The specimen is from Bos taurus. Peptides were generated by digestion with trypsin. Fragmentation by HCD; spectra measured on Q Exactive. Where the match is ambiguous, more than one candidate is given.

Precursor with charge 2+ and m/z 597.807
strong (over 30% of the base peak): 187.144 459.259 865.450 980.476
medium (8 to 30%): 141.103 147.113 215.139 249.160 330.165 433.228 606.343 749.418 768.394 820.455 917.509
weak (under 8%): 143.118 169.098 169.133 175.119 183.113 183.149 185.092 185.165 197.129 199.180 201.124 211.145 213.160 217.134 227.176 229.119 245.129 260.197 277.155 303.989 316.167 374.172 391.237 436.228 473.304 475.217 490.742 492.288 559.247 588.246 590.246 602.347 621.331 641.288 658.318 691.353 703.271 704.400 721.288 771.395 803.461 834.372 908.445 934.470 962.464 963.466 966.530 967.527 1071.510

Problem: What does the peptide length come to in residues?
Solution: Length: 10 residues.

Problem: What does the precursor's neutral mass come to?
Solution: 1193.599 Da, found by subtracting 1.00728 from the m/z and multiplying the difference by 2.

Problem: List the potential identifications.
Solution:
* TLDPFETMLK | secure, 99%

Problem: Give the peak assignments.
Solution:
147.11 y1
187.14 a2
197.13 b2-H2O
201.12 int LD-CO
215.14 b2
217.13 int PF-CO
229.12 int LD
245.13 int PF
260.20 y2
330.17 b3
374.17 int PFE
391.24 y3
433.23 y7 2+
475.22 int PFET
490.74 y8 2+
492.29 y4
621.33 y5
768.39 y6
865.45 y7
962.46 y8-H2O
963.47 y8-H2O isotope
980.48 y8
Looks chimeric with: YLPAFENVLK (2+, m/z 597.33): b2 277.16, y5 602.35, y6 749.42, y7 820.46, y8 917.51, b8 934.47